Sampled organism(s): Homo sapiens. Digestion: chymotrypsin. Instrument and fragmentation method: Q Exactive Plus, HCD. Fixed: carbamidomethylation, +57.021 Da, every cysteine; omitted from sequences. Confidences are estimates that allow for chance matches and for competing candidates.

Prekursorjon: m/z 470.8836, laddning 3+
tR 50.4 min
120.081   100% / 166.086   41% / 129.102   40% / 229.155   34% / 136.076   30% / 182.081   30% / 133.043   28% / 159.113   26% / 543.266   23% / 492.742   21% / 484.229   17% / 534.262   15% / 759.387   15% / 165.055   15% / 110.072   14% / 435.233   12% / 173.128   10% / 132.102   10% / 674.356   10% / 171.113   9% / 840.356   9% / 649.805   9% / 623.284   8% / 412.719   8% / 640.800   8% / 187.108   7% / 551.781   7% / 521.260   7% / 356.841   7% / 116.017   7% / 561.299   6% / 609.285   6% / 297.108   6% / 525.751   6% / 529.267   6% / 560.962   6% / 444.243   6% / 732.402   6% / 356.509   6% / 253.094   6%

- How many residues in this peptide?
  10 residues in total.

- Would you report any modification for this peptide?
  No reportable modification.

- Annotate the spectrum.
  immonium H 110.07 | immonium F 120.08 | immonium C(cam) 133.04 | y_1 166.09 | HD internal 253.09 | b_6^2 435.23 | b_7-NH3^2 484.23 | b_7^2 492.74 | b_8-H2O^2 534.26 | b_8^2 543.27 | b_9^2 623.28 | b_5 732.40

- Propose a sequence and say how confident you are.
  1. KNRFWHDTCF	99%

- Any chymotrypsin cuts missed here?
  The count is 2, after F4 and W5.